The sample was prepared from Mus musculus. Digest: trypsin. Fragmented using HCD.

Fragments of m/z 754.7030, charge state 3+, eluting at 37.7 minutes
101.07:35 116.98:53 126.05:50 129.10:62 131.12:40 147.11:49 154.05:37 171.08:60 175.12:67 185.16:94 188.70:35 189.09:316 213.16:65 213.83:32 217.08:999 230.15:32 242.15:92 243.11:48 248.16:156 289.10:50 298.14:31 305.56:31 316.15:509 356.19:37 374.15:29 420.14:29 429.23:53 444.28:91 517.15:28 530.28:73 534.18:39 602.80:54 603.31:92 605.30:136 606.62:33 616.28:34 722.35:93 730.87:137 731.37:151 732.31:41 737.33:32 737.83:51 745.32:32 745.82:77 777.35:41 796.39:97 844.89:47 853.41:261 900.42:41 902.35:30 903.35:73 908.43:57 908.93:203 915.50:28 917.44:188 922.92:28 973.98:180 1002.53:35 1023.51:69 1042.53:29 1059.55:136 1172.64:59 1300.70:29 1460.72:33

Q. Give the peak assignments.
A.
mz,ion
101.07,Q immonium
129.10,y1-H2O
147.11,y1
185.16,int(VL-CO)
189.09,a2
213.16,int(VL)
217.08,b2
230.15,y2-H2O
242.15,int(LQ)
243.11,int(QN)
248.16,y2
289.10,int(C(+57.02)Q)
298.14,b3-H2O
316.15,b3
356.19,int(LQN)
374.15,int(QNM)
420.14,int(MC(+57.02)Q)
429.23,b4
444.28,y4
530.28,y10++
534.18,int(QNMC(+57.02))
722.35,y13-NH3++
730.87,y13++
731.37,y13++ M+1
796.39,y14++
844.89,y15-NH3++
853.41,y15++
908.43,y16-H2O++
908.93,y16-NH3++
915.50,y8
917.44,y16++
973.98,y17++
1002.53,y9
1023.51,y18++
1042.53,y10-NH3
1059.55,y10
1172.64,y11
1300.70,y12
1460.72,y13

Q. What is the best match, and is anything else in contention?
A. SEVLQNMC(+57.02)QIGSSNRNPVTK
Estimated confidence: 99%

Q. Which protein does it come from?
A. Fibrillin-1 (Fbn1, Q61554), residues 2343 to 2362.

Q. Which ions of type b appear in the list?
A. b2, b3 and b4.

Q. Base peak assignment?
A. The identity of the m/z 217.08 peak is b2: the first 2 residues (SE), charge 1+.